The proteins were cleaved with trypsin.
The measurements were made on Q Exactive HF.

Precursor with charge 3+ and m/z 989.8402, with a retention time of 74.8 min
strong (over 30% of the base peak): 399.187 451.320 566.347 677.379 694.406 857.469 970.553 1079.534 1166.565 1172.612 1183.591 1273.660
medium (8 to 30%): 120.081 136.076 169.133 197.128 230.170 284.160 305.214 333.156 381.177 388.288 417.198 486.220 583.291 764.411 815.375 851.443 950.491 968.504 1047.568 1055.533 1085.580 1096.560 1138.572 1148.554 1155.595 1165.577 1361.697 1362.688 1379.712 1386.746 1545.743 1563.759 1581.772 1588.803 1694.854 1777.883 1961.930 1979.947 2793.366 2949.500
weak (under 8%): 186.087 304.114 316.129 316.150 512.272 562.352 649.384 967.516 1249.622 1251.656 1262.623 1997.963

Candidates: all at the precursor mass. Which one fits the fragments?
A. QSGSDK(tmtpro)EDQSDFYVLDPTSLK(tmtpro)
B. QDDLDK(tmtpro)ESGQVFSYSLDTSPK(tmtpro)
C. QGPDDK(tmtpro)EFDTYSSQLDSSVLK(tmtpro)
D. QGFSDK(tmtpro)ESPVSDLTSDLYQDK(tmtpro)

(D)

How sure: near certain
Fragment assignments:
857.47: y4
694.41: y3
566.35: y2
1166.57: b8-NH3
451.32: y1
1172.61: y7
1079.53: b7-NH3
1273.66: y8
1183.59: b8
970.55: y5
399.19: int PVSD
677.38: y3-NH3
1563.76: b12-H2O
1085.58: y6
950.49: b6-NH3
1096.56: b7
1979.95: b16-H2O
120.08: imm. F
1362.69: b10-NH3
169.13: int PV-CO
1581.77: b12
1379.71: b10
305.21: whole tag
1588.80: y11
764.41: int SDK(tmtpro)E
284.16: int SPV
1777.88: b14-H2O
417.20: int SDLT
1361.70: b10-H2O
1155.60: y7-NH3
197.13: int PV
136.08: imm. Y
1386.75: y9
333.16: b3
1694.85: b13
1165.58: b8-H2O
583.29: b8-H2O++
316.13: b3-NH3
1997.96: b16
316.15: int SDL
1262.62: b9-H2O
304.11: int TSD
186.09: b2
649.38: int K(tmtpro)ES
512.27: int PVSDL
562.35: int K(tmtpro)E
967.52: b6